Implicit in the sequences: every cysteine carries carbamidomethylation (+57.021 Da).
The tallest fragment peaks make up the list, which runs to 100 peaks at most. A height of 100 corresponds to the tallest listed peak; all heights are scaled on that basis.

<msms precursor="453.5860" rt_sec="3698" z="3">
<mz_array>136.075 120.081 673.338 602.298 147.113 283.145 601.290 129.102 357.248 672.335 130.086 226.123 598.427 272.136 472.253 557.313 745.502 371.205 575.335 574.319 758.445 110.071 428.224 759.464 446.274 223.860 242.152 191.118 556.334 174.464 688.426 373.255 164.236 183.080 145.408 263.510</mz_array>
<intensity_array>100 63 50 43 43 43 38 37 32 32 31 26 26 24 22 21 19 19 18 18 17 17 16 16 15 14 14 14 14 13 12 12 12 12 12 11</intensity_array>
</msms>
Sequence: RDVTEAIQWIK
Estimated probability: 99%
Other contenders: none found
Chemical formula: C61H99N17O18 | Theoretical neutral mass: 1357.7354 Da | Error: +0.6 ppm | Share of listed intensity explained: 30% | Bond coverage: 7 of 10 | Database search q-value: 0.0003 | From protein: Spectrin alpha chain, erythrocytic 1 (SPTA1, P02549) | Location: 271-281 | Measured neutral mass: 1357.736 Da
Marked peaks:
y1-18	129.10
y1-17	130.09
y1	147.11
b2	272.14
b3	371.21
y3	446.27
b4	472.25
y4-17	557.31
b5	601.29
b6	672.34

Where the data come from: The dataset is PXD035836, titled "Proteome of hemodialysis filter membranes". Biological source: Homo sapiens. The sample: material: hemodialysis membrane eluate; clinical group: end stage renal disease; treatment: hemodialysis; extract: chaotropic buffer elution; time: day 9; method: Orbitrap Exploris 480 with FAIMS. The proteins had been digested by trypsin. Fragmentation was done with HCD.